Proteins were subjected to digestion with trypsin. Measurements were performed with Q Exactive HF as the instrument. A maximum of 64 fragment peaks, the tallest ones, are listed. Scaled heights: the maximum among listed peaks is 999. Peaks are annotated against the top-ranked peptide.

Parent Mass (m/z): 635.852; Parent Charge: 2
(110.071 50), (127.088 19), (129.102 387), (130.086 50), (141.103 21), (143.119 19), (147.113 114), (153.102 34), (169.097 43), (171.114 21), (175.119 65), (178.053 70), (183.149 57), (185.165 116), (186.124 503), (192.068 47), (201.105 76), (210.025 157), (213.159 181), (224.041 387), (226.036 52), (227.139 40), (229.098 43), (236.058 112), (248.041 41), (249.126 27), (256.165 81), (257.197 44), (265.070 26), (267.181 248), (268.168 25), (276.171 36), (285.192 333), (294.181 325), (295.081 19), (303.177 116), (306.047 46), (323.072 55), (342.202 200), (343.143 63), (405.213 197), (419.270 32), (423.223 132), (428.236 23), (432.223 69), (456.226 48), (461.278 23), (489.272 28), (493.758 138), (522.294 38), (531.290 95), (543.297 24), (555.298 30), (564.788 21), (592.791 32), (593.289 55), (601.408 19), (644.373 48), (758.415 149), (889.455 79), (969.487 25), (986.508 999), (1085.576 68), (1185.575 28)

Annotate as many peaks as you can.
175.12 -> y1 +R; 303.18 -> y2 +Q; 432.22 -> y3 +E; 531.29 -> y4 +V; 644.37 -> y5 +I; 758.42 -> y6 +N; 889.46 -> y7 +M; 986.51 -> y8 +P; 493.76 -> y8(2+); 1085.58 -> y9 +V; 543.30 -> y9(2+); 186.12 -> b2 +GK; 285.19 -> b3 +V; 969.49 -> y8-NH3; 169.10 -> b2-NH3; 267.18 -> b3-H2O; 268.17 -> b3-NH3; 257.20 -> a3; 185.17 -> int IV-CO; 201.11 -> int PM-CO; 213.16 -> int IV; 229.10 -> int PM; 342.20 -> int IVE; 343.14 -> int PMN; 456.23 -> int PMNI; 555.30 -> int PMNIV

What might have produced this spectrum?
GKVPMNIVEQR (confidence 99%)